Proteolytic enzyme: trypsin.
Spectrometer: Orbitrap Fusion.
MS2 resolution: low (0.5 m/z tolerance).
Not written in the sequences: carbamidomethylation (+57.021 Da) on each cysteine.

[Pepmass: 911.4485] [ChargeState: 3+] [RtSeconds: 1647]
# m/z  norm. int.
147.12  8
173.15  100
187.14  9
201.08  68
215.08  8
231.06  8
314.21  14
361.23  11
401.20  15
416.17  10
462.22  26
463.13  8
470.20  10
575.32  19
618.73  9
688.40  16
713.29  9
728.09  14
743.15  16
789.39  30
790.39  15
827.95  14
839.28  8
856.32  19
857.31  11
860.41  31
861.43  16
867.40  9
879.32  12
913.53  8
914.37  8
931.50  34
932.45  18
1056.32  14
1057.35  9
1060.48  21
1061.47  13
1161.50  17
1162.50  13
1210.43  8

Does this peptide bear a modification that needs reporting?
None.

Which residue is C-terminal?
That is lysine (K).

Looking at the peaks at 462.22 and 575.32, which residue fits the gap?
A gap of 113.10 fits leucine or isoleucine (L/I), residue mass 113.08.

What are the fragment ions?
m/z 147.12: y1 +K
m/z 361.23: y3 +TI
m/z 462.22: y4 +T
m/z 575.32: y5 +L
m/z 688.40: y6 +I
m/z 789.39: y7 +T
m/z 860.41: y8 +A
m/z 931.50: y9 +A
m/z 1060.48: y10 +E
m/z 1161.50: y11 +T
m/z 1210.43: y22^2
m/z 201.08: b2 +SI
m/z 314.21: b3 +L
m/z 401.20: b4 +S
m/z 1056.32: b9
m/z 913.53: y9-H2O
m/z 827.95: b15-H2O^2
m/z 173.15: a2
m/z 713.29: b13-NH3^2 or b13-H2O^2
m/z 463.13: y4 M+1
m/z 861.43: y8 M+1
m/z 932.45: y9 M+1
m/z 1057.35: b9 M+1
m/z 1061.47: y10 M+1
m/z 1162.50: y11 M+1

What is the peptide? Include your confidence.
SILSDDCHQPTTSETEAATILTTIK, probability 99%

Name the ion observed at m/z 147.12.
m/z 147.12 is labelled y1, which refers to the last residue (K), charge 1+.

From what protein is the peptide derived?
Host cell factor (Hcf, Q9V4C8, Drosophila melanogaster), residues 1116 to 1140.

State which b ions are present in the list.
b2, b3, b4 and b9.